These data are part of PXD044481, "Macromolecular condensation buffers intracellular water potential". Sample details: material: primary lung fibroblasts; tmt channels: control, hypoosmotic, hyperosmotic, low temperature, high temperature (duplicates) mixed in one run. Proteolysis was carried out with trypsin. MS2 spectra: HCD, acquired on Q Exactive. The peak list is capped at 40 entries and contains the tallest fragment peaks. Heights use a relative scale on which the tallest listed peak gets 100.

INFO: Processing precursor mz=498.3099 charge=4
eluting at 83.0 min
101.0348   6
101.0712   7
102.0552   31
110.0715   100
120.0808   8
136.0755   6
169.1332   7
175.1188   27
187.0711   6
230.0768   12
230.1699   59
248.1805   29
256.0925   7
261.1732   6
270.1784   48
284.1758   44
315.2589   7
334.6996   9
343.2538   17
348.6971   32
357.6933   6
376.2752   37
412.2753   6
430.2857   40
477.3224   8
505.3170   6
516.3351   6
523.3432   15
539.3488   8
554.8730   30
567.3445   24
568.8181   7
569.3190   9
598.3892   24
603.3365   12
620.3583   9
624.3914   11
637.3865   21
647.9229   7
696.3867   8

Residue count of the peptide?
14 residues long.

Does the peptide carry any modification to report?
Yes. Modification list: a TMT 6/10/11-plex tag on the N-terminus and a TMT 6/10/11-plex tag on K9.

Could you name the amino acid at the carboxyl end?
Arginine (R)

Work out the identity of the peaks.
y1 = 175.1188 | y8 2+ = 554.8730 | y9 2+ = 598.3892 | y10 2+ = 647.9229 | b1 = 343.2538 | b2 = 430.2857 | b3 = 567.3445 | b3 2+ = 284.1758 | b4 = 696.3867 | b4 2+ = 348.6971 | b2-H2O = 412.2753 | a1 = 315.2589 | a3 = 539.3488 | immonium E = 102.0552 | immonium H = 110.0715 | whole tag = 230.1699

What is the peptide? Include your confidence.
{"(tmt)-ISHEVSPVK(tmt)PIAVR": "99%"}

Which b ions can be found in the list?
b1, b2, b3 and b4.

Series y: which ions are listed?
y1, y8, y9 and y10.